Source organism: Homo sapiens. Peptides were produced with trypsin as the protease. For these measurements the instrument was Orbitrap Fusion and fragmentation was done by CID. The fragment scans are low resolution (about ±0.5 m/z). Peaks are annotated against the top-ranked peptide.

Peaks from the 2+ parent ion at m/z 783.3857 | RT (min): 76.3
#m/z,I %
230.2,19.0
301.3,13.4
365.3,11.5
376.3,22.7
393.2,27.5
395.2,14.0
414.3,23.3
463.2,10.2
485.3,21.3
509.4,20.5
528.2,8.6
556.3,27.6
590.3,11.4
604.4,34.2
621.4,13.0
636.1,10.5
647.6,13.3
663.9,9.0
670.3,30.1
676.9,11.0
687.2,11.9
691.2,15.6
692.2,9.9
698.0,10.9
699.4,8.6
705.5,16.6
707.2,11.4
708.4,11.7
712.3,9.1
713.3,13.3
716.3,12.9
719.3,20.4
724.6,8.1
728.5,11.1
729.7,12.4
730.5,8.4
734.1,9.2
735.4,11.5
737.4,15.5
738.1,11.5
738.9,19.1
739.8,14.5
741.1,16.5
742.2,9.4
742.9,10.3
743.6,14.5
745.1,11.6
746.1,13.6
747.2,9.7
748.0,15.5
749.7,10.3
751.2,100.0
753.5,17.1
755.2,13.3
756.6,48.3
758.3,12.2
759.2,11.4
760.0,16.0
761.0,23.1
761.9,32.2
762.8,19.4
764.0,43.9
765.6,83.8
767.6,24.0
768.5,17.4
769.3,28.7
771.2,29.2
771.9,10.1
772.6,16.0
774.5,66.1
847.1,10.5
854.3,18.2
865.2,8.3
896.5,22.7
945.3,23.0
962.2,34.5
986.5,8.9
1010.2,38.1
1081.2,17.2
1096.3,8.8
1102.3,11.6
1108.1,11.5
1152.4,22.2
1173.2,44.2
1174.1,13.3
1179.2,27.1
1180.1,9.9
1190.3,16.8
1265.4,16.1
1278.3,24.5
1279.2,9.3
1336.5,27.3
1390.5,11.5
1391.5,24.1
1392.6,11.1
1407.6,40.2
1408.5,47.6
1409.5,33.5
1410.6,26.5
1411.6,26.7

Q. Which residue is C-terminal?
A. Arginine, symbol R.

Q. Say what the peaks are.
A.
1010.2	y8
1173.2	y9 +Y
393.2	b1 +(tmt)-Y
556.3	b2 +Y
670.3	b3 +N
945.3	b5 +DC(cam)
1108.1	b6 +Y
1179.2	b7 +A
1278.3	b8 +V
1391.5	b9 +L
528.2	a2
774.5	parent-H2O++
1174.1	y9 13C
1180.1	b7 13C
1279.2	b8 13C
1392.6	b9 13C

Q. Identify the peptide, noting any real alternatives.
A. {"(tmt)-YYNDC(cam)YAVLR": "high, 99%"}

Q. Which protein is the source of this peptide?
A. PRKCA-binding protein (PICK1, Q9NRD5), residues 344 to 353.